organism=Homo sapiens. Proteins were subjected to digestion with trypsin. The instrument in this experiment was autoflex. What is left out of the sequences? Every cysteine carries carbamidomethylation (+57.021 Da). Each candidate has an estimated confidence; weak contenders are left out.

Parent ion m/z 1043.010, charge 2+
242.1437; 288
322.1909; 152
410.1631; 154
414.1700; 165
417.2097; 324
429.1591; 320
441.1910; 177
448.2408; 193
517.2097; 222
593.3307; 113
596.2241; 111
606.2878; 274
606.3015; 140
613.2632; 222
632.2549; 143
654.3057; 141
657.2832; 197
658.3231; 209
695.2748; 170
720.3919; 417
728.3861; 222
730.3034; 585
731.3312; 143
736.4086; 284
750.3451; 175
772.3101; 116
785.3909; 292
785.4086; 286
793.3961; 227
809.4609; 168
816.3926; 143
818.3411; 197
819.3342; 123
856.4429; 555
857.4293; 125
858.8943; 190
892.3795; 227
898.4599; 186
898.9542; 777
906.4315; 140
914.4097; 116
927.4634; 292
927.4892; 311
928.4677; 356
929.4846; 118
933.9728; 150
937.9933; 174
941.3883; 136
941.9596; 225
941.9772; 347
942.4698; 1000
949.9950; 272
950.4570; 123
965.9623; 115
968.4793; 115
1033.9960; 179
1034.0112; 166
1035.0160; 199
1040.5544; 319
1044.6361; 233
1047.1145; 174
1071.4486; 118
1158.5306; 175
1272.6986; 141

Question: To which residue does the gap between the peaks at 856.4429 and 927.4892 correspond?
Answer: Peak-to-peak difference 71.0463; matches alanine (A), residue mass 71.0371.

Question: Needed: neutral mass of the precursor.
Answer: 2084.005 Da, which is the difference m/z − 1.00728 multiplied by 2.

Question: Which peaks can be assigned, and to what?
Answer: 448.2408 = y3 +CLR | 606.3015 = y5 +GT | 856.4429 = y7 +HI | 927.4892 = y8 +A | 1040.5544 = y9 +L | 785.4086 = y14²⁺ | 898.4599 = y16²⁺ +PE | 941.9772 = y17²⁺ +S | 730.3034 = b7 | 1158.5306 = b11 | 968.4793 = y18-H2O²⁺ | 1033.9960 = prec-H2O²⁺ | 429.1591 = SPED internal

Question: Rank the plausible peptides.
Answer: MASPEDVSEVLAHIGTCLR
Probability: 99%
Other contenders: none found

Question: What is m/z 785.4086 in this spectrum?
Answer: The ion y14²⁺ gives the peak at m/z 785.4086; it corresponds to the last 14 residues (DVSEVLAHIGTCLR), charge 2+.

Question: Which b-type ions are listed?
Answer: b7 and b11.

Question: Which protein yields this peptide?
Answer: F-actin-uncapping protein LRRC16A (CARMIL1, Q5VZK9), residues 97 to 115.